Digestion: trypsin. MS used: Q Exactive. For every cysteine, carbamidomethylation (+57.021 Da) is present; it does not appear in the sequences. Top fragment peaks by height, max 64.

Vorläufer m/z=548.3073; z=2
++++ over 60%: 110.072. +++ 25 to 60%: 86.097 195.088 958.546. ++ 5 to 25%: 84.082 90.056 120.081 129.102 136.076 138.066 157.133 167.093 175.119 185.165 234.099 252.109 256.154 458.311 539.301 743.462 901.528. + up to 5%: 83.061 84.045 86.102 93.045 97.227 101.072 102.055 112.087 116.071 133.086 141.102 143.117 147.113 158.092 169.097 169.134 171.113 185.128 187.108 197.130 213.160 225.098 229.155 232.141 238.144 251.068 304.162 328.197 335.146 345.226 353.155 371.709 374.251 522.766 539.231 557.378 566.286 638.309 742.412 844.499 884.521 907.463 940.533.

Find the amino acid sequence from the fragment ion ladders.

With a charge of 2+, the precursor at m/z 548.3073 amounts to 1094.600 Da as a neutral molecule.

y ions, from the C-terminus, starting at water plus a proton (19.018):
y1 175.119: +156.101 = R
y2 232.141: +57.022 = G
y3 345.226: +113.085 = L/I
y4 458.311: +113.085 = L/I
y5 557.378: +99.067 = V
y6 743.462: +186.084 = W
y7 844.499: +101.037 = T
y8 901.528: +57.029 = G
y9 958.546: +57.018 = G
From the last y ion to the intact peptide (MH+): 137.06 = H

The b-ion series, read from the N-terminus, with a start of 1.007 (one proton):
b2 195.088: +194.081 = a gap consistent with G + H
b3 252.109: +57.021 = G
b4 353.155: +101.046 = T
b5 539.231: +186.076 = W
b6 638.309: +99.078 = V

The matched sequence, HGGTWVLLGR, has a theoretical mass of 1094.599 Da. These steps cannot tell L from I.

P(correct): 99%
Assignments: 86.097 -> immonium L/I | 110.072 -> immonium H | 112.087 -> immonium R-NH3 | 143.117 -> int(LG-CO) | 158.092 -> y1-NH3 | 167.093 -> a2 | 171.113 -> int(LG) | 175.119 -> y1 | 185.165 -> int(VL-CO) | 195.088 -> b2 | 213.160 -> int(VL) | 232.141 -> y2 | 234.099 -> b3-H2O | 252.109 -> b3 | 328.197 -> y3-NH3 | 335.146 -> b4-H2O | 345.226 -> y3 | 353.155 -> b4 | 458.311 -> y4 | 539.231 -> b5 | 539.301 -> precursor-H2O++ | 557.378 -> y5 | 638.309 -> b6 | 743.462 -> y6 | 844.499 -> y7 | 901.528 -> y8 | 940.533 -> y9-H2O | 958.546 -> y9